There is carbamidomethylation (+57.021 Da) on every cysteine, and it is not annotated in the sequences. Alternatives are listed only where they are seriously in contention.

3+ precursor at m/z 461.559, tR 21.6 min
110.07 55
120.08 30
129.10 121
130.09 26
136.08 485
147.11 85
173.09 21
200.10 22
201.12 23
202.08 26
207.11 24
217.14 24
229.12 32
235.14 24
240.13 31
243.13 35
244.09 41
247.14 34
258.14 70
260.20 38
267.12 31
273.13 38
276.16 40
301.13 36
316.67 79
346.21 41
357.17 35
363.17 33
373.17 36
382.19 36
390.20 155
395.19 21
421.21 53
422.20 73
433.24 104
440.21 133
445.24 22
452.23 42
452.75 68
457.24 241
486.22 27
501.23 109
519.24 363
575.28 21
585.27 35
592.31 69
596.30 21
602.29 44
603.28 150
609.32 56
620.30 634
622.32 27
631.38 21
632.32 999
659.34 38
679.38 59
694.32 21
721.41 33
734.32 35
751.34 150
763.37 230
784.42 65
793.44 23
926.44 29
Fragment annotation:
y1: 147.11
y2: 276.16
y3: 390.20
y4: 519.24
y5: 632.32
y5++: 316.67
y6: 763.37
y6++: 382.19
b2: 258.14
b4: 457.24
b5: 620.30
b6: 751.34
y1-H2O: 129.10
y1-NH3: 130.09
y3-NH3: 373.17
y4-H2O: 501.23
b2-H2O: 240.13
b4-NH3: 440.21
b5-H2O: 602.29
b5-NH3: 603.28
b6-NH3: 734.32
a5: 592.31
internal AQ: 200.10
internal LE: 243.13
internal EN: 244.09
internal LEN: 357.17
internal AQY: 363.17
internal LENE: 486.22
Y immonium: 136.08
First choice: KEAQYMLENEK 0.99
PTMs: none | Intensity explained: 77% | Neutral mass: 1381.655 Da | Order not fixed by the main ion series: K1-E2, A3-Q4

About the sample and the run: The sample: run type: standard. Precursor fragmentation: HCD. Material: synthetic peptides.